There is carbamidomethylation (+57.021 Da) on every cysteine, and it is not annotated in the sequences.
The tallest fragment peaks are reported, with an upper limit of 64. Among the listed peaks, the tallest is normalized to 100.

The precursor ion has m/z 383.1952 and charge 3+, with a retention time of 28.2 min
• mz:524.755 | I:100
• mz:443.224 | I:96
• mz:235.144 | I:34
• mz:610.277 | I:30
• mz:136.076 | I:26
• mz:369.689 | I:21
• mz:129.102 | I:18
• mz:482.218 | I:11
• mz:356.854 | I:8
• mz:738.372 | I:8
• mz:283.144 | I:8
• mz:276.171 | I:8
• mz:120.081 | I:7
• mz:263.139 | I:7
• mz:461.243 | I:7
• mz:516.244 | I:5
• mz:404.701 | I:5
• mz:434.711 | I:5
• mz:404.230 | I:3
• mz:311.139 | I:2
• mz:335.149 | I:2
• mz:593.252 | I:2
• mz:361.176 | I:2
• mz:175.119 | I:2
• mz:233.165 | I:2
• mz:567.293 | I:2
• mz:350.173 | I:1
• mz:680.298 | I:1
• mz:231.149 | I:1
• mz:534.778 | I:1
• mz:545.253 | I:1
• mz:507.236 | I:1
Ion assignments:
y1 +R	175.119
y2 +C	335.149
y3 +F	482.218
y4 +Q	610.277
y5 +K	738.372
y5++	369.689
y6++ +F	443.224
y7++ +Y	524.755
y7+++	350.173
b2 +VY	263.139
y4-NH3	593.252
y5-NH3++	361.176
y6-NH3++	434.711
y7-NH3++	516.244
a2	235.144
int. FK	276.171
int. YF-CO	283.144
int. YF	311.139
int. FKQ	404.230
int. YFKQ	567.293
immonium F	120.081
immonium Y	136.076
Proposed peptides:
1) VYFKQFCR	near certain
Mods: only the fixed ones; Elemental formula: C54H78N14O12S; Calculated mass: 1146.5644 Da; Precursor error: -0.6 ppm; Matched intensity: 89%; Bond coverage: 7 of 7; Residues the ladder does not order: none

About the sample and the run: The experiment used HCD for fragmentation. These are synthetic peptides, not a digest.